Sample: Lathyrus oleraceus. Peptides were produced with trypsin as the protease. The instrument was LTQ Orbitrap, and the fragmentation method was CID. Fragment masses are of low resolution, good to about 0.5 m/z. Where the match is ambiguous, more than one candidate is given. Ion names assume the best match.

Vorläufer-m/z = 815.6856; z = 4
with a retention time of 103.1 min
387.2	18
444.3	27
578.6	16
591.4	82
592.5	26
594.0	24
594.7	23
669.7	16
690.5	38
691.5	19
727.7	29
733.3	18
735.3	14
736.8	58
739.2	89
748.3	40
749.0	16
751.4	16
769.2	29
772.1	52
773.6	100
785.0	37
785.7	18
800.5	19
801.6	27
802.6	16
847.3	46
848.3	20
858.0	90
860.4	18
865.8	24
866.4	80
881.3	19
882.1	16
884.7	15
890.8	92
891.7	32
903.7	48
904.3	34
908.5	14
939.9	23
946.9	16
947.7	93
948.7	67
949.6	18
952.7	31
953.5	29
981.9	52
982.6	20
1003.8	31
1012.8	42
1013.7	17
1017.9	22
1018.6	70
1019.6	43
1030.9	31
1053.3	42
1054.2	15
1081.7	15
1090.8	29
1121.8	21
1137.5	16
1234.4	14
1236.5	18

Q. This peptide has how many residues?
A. Number of residues: 30.

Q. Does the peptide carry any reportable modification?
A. No modification to report.

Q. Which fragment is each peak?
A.
387.2  y3 or b4-18
444.3  y4
578.6  y10(2+)
591.4  y5
592.5  y5 M+1
690.5  y6
691.5  y6 M+1
727.7  y20(3+)
748.3  b21(3+)
751.4  y21(3+)
772.1  b22(3+)
800.5  y7-18
801.6  y7-17
802.6  y7-17 M+1
847.3  y15(2+)
890.8  y16(2+) or b25(3+)
903.7  y25(3+)
908.5  b8
939.9  b26(3+) or y17-17(2+)
947.7  y8
948.7  y8 M+1
981.9  y27(3+)
1012.8  y18(2+)
1017.9  b19(2+)
1018.6  y9
1019.6  y9 M+1
1030.9  y28(3+)
1053.3  b20(2+)
1090.8  y20(2+)
1121.8  b21(2+)
1137.5  b11
1234.4  y23(2+)
1236.5  b12

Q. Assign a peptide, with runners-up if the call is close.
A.
  GLFSFLKDTAGVEDSPKLQAHAEQVFGLVR	99%

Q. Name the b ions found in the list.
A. b8, b11, b12, b19, b20, b21 and b22.